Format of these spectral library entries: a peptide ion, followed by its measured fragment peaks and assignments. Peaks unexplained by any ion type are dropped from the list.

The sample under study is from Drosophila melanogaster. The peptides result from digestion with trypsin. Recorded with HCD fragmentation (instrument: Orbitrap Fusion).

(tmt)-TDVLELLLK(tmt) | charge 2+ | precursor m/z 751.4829
230.170 91 intact tag
376.275 69 y1+
446.245 84 b2+
489.360 33 y2+
545.313 37 b3+
602.445 22 y3+
658.397 32 b4+
715.530 16 y4+
759.443 16 a5+
787.440 100 b5+
844.575 14 y5+
900.522 61 b6+
957.653 14 y6+
1013.610 61 b7+
1126.691 26 b8+
Match confidence: secure, 99%

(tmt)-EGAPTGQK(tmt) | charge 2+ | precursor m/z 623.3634
230.169 100 intact tag
331.217 29 a1+
359.212 35 b1+
376.275 27 y1+
416.233 33 b2+
459.275 36 a3+
487.271 38 b3+
504.334 6 y2+
561.355 19 y3+
614.353 5 parent-H2O++
645.376 43 y4-NH3+
662.402 9 y4+
685.370 10 b5+
742.390 7 b6+
759.455 67 y5+
830.492 9 y6+
870.449 11 b7+
Match confidence: secure, 99%

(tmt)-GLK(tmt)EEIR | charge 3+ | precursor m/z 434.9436
112.087 10 imm. R-NH3
158.092 16 y1-NH3+
175.119 100 y1+
230.169 72 intact tag
288.202 65 y2+
379.271 22 b3++
417.246 12 y3+
443.792 37 b4++
508.313 74 b5++
Match confidence: probable, 90%